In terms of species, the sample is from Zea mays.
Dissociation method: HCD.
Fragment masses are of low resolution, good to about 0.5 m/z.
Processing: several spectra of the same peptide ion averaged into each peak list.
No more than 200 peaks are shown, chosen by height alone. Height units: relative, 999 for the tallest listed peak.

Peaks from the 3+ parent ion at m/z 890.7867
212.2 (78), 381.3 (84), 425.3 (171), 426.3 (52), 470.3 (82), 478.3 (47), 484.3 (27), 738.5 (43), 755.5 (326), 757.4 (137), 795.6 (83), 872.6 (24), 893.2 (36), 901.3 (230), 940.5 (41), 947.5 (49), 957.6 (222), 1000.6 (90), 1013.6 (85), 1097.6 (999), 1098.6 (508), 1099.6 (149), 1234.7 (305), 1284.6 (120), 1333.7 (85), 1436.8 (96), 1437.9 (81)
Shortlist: {"ATDHAFNISPVALVHPNMPPTSTPR": "90%"}
Modified residues: none | Monoisotopic mass: 2669.3384 Da | Intensity explained: 85% | Bond coverage: 10 of 24
Interpreted peaks: 755.5 [y7] | 1000.6 [y9] | 1097.6 [y10] | 1234.7 [y11] | 1333.7 [y12] | 901.3 [y17++] | 795.6 [y22+++] | 425.3 [b4] | 757.4 [b7] | 1436.8 [b14] | 893.2 [b17++] | 738.5 [y7-NH3] | 478.3 [b5-H2O] | 940.5 [b9-NH3] | 470.3 [b9-H2O++] | 957.6 [y18++ or b9] | 426.3 [b4 iso1] | 1098.6 [y10 iso1] | 1437.9 [b14 iso1]